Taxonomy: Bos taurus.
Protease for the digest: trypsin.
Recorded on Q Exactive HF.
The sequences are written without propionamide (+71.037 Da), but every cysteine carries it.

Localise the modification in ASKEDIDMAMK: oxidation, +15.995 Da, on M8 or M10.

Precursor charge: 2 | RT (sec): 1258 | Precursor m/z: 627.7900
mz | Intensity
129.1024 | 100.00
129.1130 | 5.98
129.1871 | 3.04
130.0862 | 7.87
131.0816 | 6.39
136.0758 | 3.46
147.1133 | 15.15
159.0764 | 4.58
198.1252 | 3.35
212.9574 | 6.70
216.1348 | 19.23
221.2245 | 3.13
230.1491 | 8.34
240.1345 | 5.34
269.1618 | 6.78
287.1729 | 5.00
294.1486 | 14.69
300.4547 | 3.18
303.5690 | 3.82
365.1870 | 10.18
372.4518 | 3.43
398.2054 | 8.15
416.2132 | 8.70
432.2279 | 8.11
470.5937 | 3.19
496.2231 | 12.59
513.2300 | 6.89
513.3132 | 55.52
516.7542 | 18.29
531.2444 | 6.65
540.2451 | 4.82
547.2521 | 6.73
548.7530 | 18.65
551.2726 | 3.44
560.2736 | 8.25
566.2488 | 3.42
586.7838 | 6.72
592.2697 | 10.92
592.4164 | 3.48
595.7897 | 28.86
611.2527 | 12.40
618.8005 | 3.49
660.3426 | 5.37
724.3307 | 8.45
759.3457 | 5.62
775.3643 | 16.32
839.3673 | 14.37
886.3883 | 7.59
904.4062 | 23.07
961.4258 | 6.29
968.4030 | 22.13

ASKEDIDMAM[Oxidation]K, modified at M10. M10 accounts for y2 at 294.1486, y3 at 365.1870 and b9 at 961.4258, which M8 cannot do.

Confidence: confident
Fragment matches: 129.1024: y1-H2O, 130.0862: y1-NH3, 131.0816: a2, 147.1133: y1, 159.0764: b2, 230.1491: y2-CH4SO, 269.1618: b3-H2O, 287.1729: b3, 294.1486: y2, 365.1870: y3, 398.2054: b4-H2O, 416.2132: b4, 432.2279: y4-CH4SO, 496.2231: y4, 513.2300: b5-H2O, 516.7542: y9-CH4SO(2+), 531.2444: b5, 540.2451: y9-NH3(2+), 547.2521: y5-CH4SO, 548.7530: y9(2+), 560.2736: y10-CH4SO(2+), 592.2697: y10(2+), 595.7897: parent-CH4SO(2+), 611.2527: y5, 660.3426: y6-CH4SO, 724.3307: y6, 759.3457: b7, 775.3643: y7-CH4SO, 839.3673: y7, 904.4062: y8-CH4SO, 961.4258: b9, 968.4030: y8